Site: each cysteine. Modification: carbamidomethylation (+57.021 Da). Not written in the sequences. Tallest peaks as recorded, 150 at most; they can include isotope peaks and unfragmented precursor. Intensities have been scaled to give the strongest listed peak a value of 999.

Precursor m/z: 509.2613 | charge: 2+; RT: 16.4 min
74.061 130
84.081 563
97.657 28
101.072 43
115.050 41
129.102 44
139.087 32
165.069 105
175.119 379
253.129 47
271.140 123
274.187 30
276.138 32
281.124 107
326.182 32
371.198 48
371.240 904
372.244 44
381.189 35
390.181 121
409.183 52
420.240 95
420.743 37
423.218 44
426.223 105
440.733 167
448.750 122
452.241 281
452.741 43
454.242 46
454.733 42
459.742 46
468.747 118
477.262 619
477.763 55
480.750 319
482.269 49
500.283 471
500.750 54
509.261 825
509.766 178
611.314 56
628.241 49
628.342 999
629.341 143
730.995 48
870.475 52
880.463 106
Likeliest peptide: M[+15.9949]K[+114.0429]QEPVR (99%)
PTMs: oxidation on M1 and a diglycine remnant of ubiquitin on K2
Formula: C41H72N14O14S
Calculated mass: 1016.5073 Da
Precursor error: +0.7 ppm
Bonds covered: 6 of 6
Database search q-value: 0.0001
Annotation: 175.119 [y1], 274.187 [y2], 371.240 [y3], 500.283 [y4], 628.342 [y5], 870.475 [y6], 390.181 [b2], 482.269 [y4-H2O], 611.314 [y5-NH3], 326.182 [b2-CH4SO], 454.242 [b3-CH4SO], 477.262 [prec-CH4SO^2], 500.750 [prec-NH3^2], 509.261 [prec^2], 101.072 [immonium Q], 372.244 [y3 isotope], 477.763 [prec-CH4SO^2 isotope], 509.766 [prec^2 isotope], 629.341 [y5 isotope]

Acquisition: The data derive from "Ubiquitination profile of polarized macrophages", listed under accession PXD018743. The origin of the sample is Mus musculus. The sample: material: macrophages; treatment: vehicle (PBS); extract: K-ε-GG ubiquitin remnant peptide enrichment. Proteolytic enzyme: trypsin. Mass spectrometer Q Exactive, fragmentation HCD.